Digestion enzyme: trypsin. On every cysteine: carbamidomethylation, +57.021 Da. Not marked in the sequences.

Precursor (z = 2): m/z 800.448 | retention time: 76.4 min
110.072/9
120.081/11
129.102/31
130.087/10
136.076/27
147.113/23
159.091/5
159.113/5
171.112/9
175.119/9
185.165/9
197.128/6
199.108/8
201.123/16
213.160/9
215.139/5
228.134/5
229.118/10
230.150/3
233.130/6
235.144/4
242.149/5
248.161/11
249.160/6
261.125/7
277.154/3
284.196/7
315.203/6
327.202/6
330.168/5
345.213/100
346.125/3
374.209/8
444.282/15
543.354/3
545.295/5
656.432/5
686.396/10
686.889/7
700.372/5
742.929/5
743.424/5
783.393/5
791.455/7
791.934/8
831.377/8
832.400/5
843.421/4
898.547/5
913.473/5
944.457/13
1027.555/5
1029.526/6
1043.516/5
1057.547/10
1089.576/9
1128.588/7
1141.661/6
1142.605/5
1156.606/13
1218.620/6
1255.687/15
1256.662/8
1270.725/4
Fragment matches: 345.213 y3; 129.102 y1-H2O; 147.113 y1; 201.123 a2; 1255.687 b11; 444.282 y4; 1156.606 b10; 944.457 b8; 248.161 y2; 229.118 b2; 686.396 y12(2+); 130.087 y1-NH3; 1057.547 b9; 213.160 int IV; 171.112 int PT-CO; 185.165 int IV-CO; 199.108 int PT; 831.377 b7; 791.934 prec-NH3(2+); 791.455 prec-H2O(2+); 1141.661 y10; 327.202 y3-H2O; 197.128 int VP; 742.929 y13(2+); 898.547 y8; 215.139 int LT; 330.168 b3; 656.432 y6; 1270.725 y11; 543.354 y5; 346.125 int TED; 230.150 y2-H2O
Best candidate: DLTEDKEIIVVPTK
Estimated confidence: 99%
Mods: none; Share of listed intensity explained: 65%; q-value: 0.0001